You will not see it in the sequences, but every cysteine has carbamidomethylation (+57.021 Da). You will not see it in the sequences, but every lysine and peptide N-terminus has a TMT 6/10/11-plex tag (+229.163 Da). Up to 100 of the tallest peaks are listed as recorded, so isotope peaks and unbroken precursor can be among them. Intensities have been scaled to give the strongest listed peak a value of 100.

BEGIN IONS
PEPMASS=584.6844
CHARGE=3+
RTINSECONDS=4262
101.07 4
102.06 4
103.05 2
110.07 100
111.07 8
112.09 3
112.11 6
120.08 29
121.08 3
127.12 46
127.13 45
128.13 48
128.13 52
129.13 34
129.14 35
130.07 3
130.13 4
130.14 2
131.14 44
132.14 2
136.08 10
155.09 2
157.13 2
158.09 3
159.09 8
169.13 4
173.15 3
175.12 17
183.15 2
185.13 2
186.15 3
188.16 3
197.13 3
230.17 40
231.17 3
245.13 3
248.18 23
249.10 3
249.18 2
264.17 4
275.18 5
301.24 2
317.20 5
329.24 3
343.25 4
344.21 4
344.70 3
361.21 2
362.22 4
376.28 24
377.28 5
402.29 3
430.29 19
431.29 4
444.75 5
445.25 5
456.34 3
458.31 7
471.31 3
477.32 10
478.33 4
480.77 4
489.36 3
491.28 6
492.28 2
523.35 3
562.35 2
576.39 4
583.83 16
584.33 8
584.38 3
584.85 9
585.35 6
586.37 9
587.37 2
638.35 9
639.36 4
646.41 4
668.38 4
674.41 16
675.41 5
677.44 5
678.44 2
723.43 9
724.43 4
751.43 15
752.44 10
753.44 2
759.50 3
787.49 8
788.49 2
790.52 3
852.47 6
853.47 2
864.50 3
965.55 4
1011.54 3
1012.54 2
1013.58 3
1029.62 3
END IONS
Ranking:
#1 SLPFLLEHQALVR (0.99)
Monoisotopic mass: 1751.0297 Da; Cleavages seen: 9 of 12; From protein: Putative protein-lysine deacylase ABHD14B (ABHD14B, I3J848); Residues: 118-130; Precursor neutral mass: 1751.031 Da
Fragment matches: 175.12 y1; 458.31 y4; 586.37 y5; 723.43 y6; 362.22 y6(2+); 852.47 y7; 965.55 y8; 317.20 b1; 430.29 b2; 674.41 b4; 787.49 b5; 1029.62 b7; 158.09 y1-NH3; 402.29 a2; 646.41 a4; 759.50 a5; 157.13 internal-AL-CO; 185.13 internal-AL; 245.13 internal-PF; 101.07 Q immonium; 102.06 E immonium; 110.07 H immonium; 112.09 R-NH3 immonium; 120.08 F immonium; 230.17 cleaved tag; 127.12 reporter; 127.13 reporter; 128.13 reporter; 128.13 reporter; 129.13 reporter; 129.14 reporter; 130.13 reporter; 130.14 reporter; 131.14 reporter; 111.07 H immonium iso1; 121.08 F immonium iso1; 132.14 reporter iso1; 231.17 cleaved tag iso1; 431.29 b2 iso1; 587.37 y5 iso1; 675.41 b4 iso1; 724.43 y6 iso1; 788.49 b5 iso1; 853.47 y7 iso1

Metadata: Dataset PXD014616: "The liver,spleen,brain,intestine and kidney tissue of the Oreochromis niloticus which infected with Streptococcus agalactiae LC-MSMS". Origin (species): Oreochromis niloticus niloticus. Sample details: fraction: 10. The digest was prepared with trypsin. The instrument was Q Exactive, and the fragmentation method was HCD.